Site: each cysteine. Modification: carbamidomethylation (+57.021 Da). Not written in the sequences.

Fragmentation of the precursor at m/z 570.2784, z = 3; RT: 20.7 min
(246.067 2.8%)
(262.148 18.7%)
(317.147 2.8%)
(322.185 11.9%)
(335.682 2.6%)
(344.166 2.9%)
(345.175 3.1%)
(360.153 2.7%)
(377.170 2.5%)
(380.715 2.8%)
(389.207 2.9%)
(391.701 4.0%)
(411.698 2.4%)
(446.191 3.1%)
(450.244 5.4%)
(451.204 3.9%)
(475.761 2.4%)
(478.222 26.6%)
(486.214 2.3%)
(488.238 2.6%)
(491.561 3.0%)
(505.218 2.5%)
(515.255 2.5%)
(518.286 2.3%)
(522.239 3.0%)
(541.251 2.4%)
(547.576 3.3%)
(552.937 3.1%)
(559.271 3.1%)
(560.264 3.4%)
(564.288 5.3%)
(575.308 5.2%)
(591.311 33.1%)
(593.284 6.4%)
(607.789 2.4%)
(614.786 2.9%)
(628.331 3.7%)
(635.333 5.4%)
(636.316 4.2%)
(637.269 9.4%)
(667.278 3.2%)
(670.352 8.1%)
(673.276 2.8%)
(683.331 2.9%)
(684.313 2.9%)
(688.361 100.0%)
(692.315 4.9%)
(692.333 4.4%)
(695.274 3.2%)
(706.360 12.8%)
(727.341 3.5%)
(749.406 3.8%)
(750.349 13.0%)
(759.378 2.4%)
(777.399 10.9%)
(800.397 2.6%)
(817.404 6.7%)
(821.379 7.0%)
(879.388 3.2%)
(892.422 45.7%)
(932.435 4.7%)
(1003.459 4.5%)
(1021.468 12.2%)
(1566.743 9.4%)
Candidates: {"AALAHQGGADEPLTDSR": "99%"}
Calculated monoisotopic mass: 1707.8176 Da | Bond coverage: 10 of 16 | Protein match: Fumarylacetoacetate (FAA) hydrolase family protein (CCNA_01486, A0A0H3C821) | Location: 107-123 | Precursor neutral mass: 1707.813 Da | Residues whose order the peaks leave open: A4-Q6, T14-D15, S16-R17
Marked peaks: 688.36: y6 | 892.42: b10 | 591.31: y5 | 478.22: y4 | 262.15: y2 | 706.36: b8 | 1021.47: b11 | 322.19: internal LAH | 777.40: b9 | 1566.74: y15 | 670.35: y6-H2O | 817.40: y7 | 450.24: internal LAHQ | 932.44: y8 | 1003.46: y9 | 749.41: a9 | 727.34: y14++ | 345.18: b8-NH3++ | 559.27: y11++ | 522.24: y10-NH3++ | 614.79: y12-NH3++ | 389.21: b9++ | 360.15: y3-NH3 | 335.68: y6-H2O++ | 759.38: b9-H2O | 607.79: b13-NH3++

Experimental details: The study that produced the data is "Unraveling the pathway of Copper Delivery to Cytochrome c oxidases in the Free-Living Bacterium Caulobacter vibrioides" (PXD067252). Sample origin: Caulobacter vibrioides NA1000. Recorded for this sample: strain: NA1000; material: whole cells. The proteins had been digested by trypsin. Instrument for these spectra: timsTOF Pro.